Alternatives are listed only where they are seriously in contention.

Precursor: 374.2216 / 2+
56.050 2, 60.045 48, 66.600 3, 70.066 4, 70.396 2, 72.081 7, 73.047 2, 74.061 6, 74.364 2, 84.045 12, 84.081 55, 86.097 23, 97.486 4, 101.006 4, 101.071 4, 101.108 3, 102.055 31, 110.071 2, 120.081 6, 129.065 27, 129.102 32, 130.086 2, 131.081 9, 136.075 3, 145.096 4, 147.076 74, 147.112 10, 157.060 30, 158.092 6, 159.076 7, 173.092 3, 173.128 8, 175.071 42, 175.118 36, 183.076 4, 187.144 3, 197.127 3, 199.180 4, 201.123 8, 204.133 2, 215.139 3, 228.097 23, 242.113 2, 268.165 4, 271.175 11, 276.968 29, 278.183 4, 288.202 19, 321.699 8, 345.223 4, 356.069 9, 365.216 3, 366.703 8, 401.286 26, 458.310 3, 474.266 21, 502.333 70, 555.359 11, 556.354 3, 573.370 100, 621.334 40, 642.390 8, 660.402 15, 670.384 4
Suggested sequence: SSATLLR
Probability: 0.99
Chemical formula: C31H58N10O11
Theoretical neutral mass: 746.4287 Da
Bond coverage: 6 of 6
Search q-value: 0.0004
From protein: Peptidyl-tRNA hydrolase 2 (PTH2, P34222)
Observed mass: 746.429 Da
Residues whose order the peaks leave open: none
Fragment assignments: 60.045 (a1); 74.061 (immonium T); 86.097 (immonium L/I); 131.081 (internal-SA-CO); 145.096 (internal-AT-CO); 147.076 (a2); 157.060 (b2-H2O); 158.092 (y1-NH3); 159.076 (internal-SA); 173.092 (internal-AT); 175.071 (b2); 175.118 (y1); 187.144 (internal-TL-CO); 197.127 (internal-TL-H2O); 215.139 (internal-TL); 228.097 (b3-H2O); 271.175 (y2-NH3); 278.183 (y5-H2O++); 288.202 (y2); 321.699 (y6-H2O++); 365.216 (prec-H2O++); 401.286 (y3); 502.333 (y4); 555.359 (y5-H2O); 573.370 (y5); 642.390 (y6-H2O); 660.402 (y6)

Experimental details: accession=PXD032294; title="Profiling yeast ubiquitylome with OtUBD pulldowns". Taxonomy: Saccharomyces cerevisiae. Recorded for this sample: material: whole cell lysate, affinity pulldown eluate; medium: YPD; time: mid-exponential phase. Cleavage enzyme: trypsin. The instrument in this experiment was Q Exactive.